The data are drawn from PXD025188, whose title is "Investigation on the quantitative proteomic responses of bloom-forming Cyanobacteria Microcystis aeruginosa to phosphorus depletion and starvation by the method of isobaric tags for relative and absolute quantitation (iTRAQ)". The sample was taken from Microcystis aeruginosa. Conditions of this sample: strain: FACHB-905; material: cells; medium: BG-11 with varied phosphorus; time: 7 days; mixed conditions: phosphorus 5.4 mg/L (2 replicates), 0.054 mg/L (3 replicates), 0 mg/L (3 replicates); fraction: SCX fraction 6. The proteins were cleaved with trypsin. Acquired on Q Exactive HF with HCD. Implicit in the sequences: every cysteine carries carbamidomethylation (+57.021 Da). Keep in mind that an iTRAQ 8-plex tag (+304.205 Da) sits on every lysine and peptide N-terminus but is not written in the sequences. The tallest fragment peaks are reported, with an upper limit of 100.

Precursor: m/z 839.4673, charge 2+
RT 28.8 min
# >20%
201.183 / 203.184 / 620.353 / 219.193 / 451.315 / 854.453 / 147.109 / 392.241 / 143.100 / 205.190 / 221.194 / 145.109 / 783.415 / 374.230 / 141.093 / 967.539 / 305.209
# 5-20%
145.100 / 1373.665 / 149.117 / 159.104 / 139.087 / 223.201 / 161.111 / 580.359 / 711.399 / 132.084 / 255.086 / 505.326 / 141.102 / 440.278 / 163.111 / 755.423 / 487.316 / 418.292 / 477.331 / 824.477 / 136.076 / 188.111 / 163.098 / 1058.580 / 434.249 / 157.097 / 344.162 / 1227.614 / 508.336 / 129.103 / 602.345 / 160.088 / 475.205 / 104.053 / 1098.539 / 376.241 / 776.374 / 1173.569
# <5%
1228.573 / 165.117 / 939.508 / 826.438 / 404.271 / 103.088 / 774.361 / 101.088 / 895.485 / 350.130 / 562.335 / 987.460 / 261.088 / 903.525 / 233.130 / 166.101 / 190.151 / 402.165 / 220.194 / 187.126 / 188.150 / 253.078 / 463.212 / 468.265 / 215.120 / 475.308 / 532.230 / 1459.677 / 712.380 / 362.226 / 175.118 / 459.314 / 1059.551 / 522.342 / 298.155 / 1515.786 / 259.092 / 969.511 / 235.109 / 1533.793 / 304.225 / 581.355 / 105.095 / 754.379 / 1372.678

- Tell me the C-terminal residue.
  K (lysine).

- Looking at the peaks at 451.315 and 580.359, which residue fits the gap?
  Gap: 129.044 | Match: glutamate (E) | Residue mass: 129.043

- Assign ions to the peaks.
  451.315 y1 +K
580.359 y2 +E
711.399 y3 +M
824.477 y4 +L
1058.580 y6 +YA
392.241 b1 +S
505.326 b2 +I
620.353 b3 +D
783.415 b4 +Y
854.453 b5 +A
967.539 b6 +L
1227.614 b8 +ME
487.316 b2-H2O
602.345 b3-H2O
477.331 a2
755.423 a4
104.053 imm. M
136.076 imm. Y
305.209 intact tag

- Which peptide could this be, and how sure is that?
  1) SIDYALMEK 0.99

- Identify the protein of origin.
  mannose-1-phosphate guanylyltransferase (rfbM, B0JXB9), residues 243 to 251.

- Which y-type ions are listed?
  y1, y2, y3, y4 and y6.